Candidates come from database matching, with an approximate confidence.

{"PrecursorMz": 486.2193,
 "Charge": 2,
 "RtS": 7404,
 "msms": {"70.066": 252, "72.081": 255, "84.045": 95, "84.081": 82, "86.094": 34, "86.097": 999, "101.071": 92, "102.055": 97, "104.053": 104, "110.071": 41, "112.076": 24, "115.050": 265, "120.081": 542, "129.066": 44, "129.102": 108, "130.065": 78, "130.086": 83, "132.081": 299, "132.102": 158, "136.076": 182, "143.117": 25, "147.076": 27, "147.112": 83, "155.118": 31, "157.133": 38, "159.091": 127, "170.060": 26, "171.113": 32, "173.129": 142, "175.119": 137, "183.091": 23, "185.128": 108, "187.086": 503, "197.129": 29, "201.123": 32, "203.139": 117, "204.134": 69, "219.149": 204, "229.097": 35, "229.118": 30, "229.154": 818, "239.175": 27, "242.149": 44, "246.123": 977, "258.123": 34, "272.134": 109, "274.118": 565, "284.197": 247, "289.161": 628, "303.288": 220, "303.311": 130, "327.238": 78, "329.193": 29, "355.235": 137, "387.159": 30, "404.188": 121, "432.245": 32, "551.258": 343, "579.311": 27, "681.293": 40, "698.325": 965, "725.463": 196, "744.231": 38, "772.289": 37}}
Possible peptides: {"SWFFDNR": 0.90}
Modified residues: none
Bond coverage: 5 of 6
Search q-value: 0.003
Protein match: Centromere-associated protein E (Cenpe, Q6RT24)
Residues: 2417-2423
Labelled peaks: {"175.12": "y1", "289.16": "y2", "404.19": "y3", "551.26": "y4", "698.33": "y5", "274.12": "b2", "272.13": "y2-17", "387.16": "y3-17", "681.29": "y5-17", "246.12": "a2", "120.08": "imm F", "159.09": "imm W"}

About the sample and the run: Sample source (organism): Mus musculus. The sample: strain: TSGFP trophoblast stem cell line; material: trophoblast stem cells; genotype: Tbl1x-3xFlag overexpression; treatment: PD0325901; dose: 3 µM; extract: anti-FLAG co-immunoprecipitation of nuclear extract, on-bead digest; method: Q Exactive HF. Enzyme used for proteolysis: trypsin. Fragmentation was carried out by HCD.